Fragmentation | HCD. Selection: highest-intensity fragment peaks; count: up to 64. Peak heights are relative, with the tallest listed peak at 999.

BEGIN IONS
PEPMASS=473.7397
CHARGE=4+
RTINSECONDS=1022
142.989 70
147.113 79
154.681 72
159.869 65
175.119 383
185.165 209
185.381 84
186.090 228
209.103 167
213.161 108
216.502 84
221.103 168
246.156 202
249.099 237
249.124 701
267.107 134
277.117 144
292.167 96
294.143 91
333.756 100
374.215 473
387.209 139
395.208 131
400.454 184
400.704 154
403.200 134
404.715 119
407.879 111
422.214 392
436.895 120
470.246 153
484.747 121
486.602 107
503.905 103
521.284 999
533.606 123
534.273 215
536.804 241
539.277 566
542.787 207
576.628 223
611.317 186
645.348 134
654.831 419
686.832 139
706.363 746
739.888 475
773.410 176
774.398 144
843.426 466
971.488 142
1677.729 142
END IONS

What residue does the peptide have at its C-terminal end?
R, that is, arginine.

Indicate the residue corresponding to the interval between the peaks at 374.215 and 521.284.
The gap comes to 147.069. The residue that fits is phenylalanine (F), residue mass 147.068.

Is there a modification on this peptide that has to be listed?
No reportable modification.

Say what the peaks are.
175.119 = y1, 246.156 = y2, 374.215 = y3, 521.284 = y4, 706.363 = y6, 843.426 = y7, 422.214 = y7++, 971.488 = y8, 542.787 = y9++, 611.317 = y10++, 407.879 = y10+++, 654.831 = y11++, 436.895 = y11+++, 739.888 = y13++, 539.277 = y14+++, 277.117 = b2, 534.273 = y9-NH3++, 249.124 = a2, 209.103 = int(HA), 249.099 = int(EH-H2O), 267.107 = int(EH)

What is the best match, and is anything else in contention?
FEHAVSHLQHGQFQAR (prob. 99%)